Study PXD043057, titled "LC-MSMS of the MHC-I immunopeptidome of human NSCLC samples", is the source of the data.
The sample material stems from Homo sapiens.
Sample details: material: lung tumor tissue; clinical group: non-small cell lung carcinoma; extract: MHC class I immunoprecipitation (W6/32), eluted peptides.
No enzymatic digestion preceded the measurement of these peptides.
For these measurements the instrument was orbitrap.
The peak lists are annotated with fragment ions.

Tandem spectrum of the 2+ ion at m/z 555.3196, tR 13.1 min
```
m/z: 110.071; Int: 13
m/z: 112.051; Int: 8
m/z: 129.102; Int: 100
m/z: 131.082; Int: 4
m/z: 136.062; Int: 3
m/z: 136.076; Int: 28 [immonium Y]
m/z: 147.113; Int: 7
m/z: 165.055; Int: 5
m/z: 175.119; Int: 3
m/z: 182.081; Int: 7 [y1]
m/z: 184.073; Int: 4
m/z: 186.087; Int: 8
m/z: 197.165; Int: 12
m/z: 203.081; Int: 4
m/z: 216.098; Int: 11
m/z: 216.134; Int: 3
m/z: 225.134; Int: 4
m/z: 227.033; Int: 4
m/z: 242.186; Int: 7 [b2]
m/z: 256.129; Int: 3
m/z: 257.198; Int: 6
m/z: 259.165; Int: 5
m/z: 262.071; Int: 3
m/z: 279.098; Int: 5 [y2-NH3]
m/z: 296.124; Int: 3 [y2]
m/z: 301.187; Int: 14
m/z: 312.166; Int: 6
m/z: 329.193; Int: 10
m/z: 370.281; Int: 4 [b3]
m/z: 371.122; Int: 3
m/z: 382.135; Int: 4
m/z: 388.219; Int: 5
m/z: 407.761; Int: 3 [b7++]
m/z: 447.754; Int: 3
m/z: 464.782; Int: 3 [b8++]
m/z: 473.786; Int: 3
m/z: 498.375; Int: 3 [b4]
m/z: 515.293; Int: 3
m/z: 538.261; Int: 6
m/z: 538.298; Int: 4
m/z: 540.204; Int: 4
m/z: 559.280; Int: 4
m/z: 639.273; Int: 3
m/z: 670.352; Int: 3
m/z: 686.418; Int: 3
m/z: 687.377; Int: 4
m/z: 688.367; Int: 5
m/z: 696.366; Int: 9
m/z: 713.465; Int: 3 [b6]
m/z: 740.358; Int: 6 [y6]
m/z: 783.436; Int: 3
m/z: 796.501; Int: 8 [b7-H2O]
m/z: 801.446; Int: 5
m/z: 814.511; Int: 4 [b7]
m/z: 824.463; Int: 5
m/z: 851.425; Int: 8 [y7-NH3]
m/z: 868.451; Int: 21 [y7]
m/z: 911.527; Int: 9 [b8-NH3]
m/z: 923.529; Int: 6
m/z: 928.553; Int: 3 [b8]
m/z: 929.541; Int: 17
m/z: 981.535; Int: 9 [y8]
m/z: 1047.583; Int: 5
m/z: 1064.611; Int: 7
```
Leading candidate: KIKKTNTNY (0.99)
Mods: none; Elemental formula: C49H84N14O15; Precursor mass error: +0.5 ppm; Intensity explained: 28%; Backbone bonds with an ion: 7 of 8; Observed mass: 1108.625 Da; Order not fixed by the main ion series: T5-N6